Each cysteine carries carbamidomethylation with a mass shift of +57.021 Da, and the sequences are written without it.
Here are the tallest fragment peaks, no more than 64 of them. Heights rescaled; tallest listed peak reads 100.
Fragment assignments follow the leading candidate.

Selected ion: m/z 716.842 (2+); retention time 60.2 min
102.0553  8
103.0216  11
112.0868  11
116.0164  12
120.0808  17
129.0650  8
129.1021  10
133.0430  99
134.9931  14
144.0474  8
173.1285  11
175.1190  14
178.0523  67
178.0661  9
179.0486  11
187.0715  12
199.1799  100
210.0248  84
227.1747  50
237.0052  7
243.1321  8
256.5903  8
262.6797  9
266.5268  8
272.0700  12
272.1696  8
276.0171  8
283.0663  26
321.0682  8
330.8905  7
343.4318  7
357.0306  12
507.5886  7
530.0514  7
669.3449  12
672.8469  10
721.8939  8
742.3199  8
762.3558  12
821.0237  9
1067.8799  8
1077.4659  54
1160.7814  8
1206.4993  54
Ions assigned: 762.3558 is y_6 | 1077.4659 is y_9 | 1206.4993 is y_10 | 227.1747 is b_2 | 187.0715 is y_2-H2O | 199.1799 is a_2 | 102.0553 is imm E | 112.0868 is imm R-NH3 | 133.0430 is imm C(cam)
Peptide: LLEGEEQRLCEG [moderate]
Measured neutral mass: 1431.669 Da

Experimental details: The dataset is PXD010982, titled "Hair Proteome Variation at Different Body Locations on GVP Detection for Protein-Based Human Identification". The biological source of the sample is Homo sapiens. Recorded for this sample: material: hair. Peptides were generated by digestion with trypsin. Instrument: Q Exactive; fragmentation: HCD.